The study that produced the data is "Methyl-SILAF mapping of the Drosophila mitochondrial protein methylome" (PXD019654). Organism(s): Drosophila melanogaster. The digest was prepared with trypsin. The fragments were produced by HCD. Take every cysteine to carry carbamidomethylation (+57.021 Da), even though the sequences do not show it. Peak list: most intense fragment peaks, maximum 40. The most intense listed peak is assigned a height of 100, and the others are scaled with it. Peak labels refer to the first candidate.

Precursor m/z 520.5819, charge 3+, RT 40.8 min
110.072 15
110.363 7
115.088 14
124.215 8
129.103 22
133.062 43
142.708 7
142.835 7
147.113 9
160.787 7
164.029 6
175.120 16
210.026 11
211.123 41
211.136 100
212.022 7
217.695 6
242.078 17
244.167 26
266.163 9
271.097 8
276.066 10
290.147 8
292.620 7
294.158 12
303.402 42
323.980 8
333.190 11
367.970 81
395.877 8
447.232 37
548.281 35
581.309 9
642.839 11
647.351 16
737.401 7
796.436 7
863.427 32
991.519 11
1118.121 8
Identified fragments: 175.120: y1; 333.190: y3; 447.232: y4; 548.281: y5; 647.351: y6; 863.427: y8; 991.519: y9; 642.839: y12(2+); 276.066: b2; 294.158: int. GVH; 110.072: Imm-H
First choice: DCGVHKTDVTNASR
Est. probability: 99%
Mods: only the fixed ones | Mass error: +5.2 ppm | Protein: glycerol kinase (Gk1, Q9W0U0) | Residues the ladder does not order: D1-C2, G3-H5, T7-D8, A12-S13